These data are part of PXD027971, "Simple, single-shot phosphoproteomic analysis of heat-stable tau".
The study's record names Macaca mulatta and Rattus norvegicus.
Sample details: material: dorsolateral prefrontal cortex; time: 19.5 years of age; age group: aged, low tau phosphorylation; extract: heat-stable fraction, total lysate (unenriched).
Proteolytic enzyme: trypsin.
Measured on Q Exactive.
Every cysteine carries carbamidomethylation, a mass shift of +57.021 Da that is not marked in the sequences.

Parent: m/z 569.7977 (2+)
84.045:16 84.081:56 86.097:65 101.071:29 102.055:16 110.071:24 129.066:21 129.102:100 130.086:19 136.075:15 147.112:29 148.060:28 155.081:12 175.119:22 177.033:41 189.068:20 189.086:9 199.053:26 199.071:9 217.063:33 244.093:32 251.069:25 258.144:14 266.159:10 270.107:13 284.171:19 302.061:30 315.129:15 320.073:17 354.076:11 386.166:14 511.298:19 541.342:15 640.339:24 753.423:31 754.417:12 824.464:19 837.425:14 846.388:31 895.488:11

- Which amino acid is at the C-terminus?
  K = lysine.

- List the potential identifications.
  GADAAIEVQHK [secure, 99%]

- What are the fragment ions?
  84.05  immonium E-18
84.08  immonium K-17
86.10  immonium L/I
101.07  a(2)
102.06  immonium E
110.07  immonium H
129.07  b(2)
129.10  y(1)-18
130.09  y(1)-17
147.11  y(1)
244.09  b(3)
266.16  y(2)-18
284.17  y(2)
315.13  b(4)
386.17  b(5)
511.30  y(4)
640.34  y(5)
753.42  y(6)
824.46  y(7)
895.49  y(8)